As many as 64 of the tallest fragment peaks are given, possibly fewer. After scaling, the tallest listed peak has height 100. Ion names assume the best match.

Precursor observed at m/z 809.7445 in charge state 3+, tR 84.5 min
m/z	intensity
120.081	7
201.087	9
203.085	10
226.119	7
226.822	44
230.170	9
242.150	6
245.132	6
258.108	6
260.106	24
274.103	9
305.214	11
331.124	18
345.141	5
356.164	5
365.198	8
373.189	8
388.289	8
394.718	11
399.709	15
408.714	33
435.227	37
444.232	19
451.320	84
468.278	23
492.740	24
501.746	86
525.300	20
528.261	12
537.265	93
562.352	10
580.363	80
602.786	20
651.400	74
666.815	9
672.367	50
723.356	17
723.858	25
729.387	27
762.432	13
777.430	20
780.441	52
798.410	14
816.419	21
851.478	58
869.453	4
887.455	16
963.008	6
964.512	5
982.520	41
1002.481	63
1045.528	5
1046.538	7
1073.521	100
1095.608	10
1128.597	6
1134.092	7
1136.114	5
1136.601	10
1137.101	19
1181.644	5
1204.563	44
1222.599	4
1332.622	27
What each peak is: 120.08 imm(F); 201.09 AE internal; 203.09 AM internal; 242.15 QI internal; 245.13 IM internal; 258.11 ADA internal; 260.11 MQ internal; 274.10 SAD internal; 305.21 cleaved tag; 331.12 GSAD internal; 345.14 SADA internal; 373.19 MQI internal; 451.32 y1; 468.28 b1; 525.30 b2; 562.35 y2-18; 580.36 y2; 651.40 y3; 672.37 b3; 729.39 b4; 762.43 y4-18; 780.44 y4; 798.41 b5-18; 816.42 b5; 851.48 y5; 869.45 b6-18; 887.46 b6; 964.51 y6-18; 982.52 y6; 1002.48 b7; 1045.53 a8; 1073.52 b8; 1095.61 y7; 1204.56 b9; 1332.62 b10
Top hit: [+304.2071]-YGFGSADAMQIMAEAEK[+304.2071] 0.99
PTMs: a TMTpro tag on the N-terminus and a TMTpro tag on K17; Formula: C94[13C]14H169N21[15N]4O33S2; Theoretical neutral mass: 2426.2107 Da; Explained intensity: 63%; Cleavages seen: 16 of 16; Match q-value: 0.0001; Neutral mass: 2426.212 Da; Residues whose order the peaks leave open: none

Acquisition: Proteolytic enzyme: trypsin. Which instrument? Orbitrap Fusion Lumos.